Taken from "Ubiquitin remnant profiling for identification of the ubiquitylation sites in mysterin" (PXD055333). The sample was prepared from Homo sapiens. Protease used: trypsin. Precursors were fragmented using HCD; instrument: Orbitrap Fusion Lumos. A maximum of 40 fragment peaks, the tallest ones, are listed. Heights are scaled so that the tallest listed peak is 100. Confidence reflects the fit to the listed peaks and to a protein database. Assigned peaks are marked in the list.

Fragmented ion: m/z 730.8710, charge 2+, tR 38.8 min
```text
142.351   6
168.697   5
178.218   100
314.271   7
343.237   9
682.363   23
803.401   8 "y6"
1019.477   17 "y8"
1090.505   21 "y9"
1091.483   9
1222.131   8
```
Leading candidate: VSAIASEGK[+114.0429]AEER
Posterior probability: 0.90
Mods: a diglycine remnant of ubiquitin on K9 | Molecular formula: C59H101N19O24 | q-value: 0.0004 | Species: Homo sapiens